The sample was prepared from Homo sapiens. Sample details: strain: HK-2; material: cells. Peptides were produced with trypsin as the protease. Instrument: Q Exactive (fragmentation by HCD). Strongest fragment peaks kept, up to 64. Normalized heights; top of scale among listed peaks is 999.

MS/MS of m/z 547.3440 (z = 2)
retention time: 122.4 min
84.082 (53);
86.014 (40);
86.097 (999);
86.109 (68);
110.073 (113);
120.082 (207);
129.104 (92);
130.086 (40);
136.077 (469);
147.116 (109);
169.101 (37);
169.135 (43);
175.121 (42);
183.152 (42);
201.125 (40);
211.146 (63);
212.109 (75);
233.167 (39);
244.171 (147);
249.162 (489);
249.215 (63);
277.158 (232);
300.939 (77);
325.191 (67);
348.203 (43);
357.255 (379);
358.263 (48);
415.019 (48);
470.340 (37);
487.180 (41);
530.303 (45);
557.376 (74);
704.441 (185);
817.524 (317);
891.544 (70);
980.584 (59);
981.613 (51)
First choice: IYLFSLPIK (prob. 0.99)
Error: +13.8 ppm
Intensity explained: 77%
Backbone bonds with an ion: 7 of 8
Protein: Small ribosomal subunit protein uS5 (RPS2, P15880)
Position in protein: 81-89
Species: Homo sapiens
Neutral mass: 1092.673 Da
Peptide ends: one end was not made by the enzyme
Order taken from the database: P7-I8
Marked peaks: imm K-NH3 (84.082) | imm L/I (86.097) | imm F (120.082) | y1-H2O (129.104) | y1-NH3 (130.086) | imm Y (136.077) | y1 (147.116) | int. LP-CO (183.152) | int. SL (201.125) | int. LP (211.146) | a2 (249.162) | b2 (277.158) | y3 (357.255) | y4 (470.340) | y5 (557.376) | y6 (704.441) | y7 (817.524) | y8 (980.584)